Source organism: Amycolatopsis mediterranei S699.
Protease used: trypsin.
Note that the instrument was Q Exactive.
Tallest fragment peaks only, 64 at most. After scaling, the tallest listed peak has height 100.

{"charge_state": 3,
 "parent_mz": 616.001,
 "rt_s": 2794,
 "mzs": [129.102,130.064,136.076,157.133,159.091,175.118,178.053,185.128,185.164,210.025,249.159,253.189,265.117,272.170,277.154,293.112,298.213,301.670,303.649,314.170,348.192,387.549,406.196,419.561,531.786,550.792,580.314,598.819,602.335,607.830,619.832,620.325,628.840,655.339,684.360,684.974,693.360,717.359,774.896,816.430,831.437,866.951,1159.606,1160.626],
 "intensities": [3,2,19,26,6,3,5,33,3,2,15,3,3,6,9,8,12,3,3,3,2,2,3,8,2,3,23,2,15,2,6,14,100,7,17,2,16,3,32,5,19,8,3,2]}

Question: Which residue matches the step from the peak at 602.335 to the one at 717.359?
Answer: Delta = 115.024; match: aspartate (D) (residue mass 115.027).

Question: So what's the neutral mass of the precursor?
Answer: 1844.981 Da; that is (m/z − 1.00728) times 3.

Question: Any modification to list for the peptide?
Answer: No reportable modification.

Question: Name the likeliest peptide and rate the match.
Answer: LALYEPPFVVDSSRPR - very strong, 99%

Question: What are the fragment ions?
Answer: {"175.118": "y1", "272.170": "y2", "602.335": "y5", "301.670": "y5++", "717.359": "y6", "816.430": "y7", "531.786": "y9++", "1159.606": "y10", "580.314": "y10++", "628.840": "y11++", "693.360": "y12++", "774.896": "y13++", "831.437": "y14++", "866.951": "y15++", "185.128": "b2", "298.213": "b3", "619.832": "y11-H2O++", "620.325": "y11-NH3++", "684.360": "y12-H2O++", "157.133": "a2", "249.159": "int. LY-CO", "265.117": "int. YE-CO", "277.154": "int. LY", "293.112": "int. YE", "314.170": "int. VVD", "348.192": "int. ALY", "406.196": "int. LYE", "655.339": "int. PPFVVD", "136.076": "imm(Y)"}

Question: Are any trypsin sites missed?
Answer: Missed cleavages: none.

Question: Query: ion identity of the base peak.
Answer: The annotation at m/z 628.840 is y11++, which stands for the last 11 residues (PPFVVDSSRPR), charge 2+.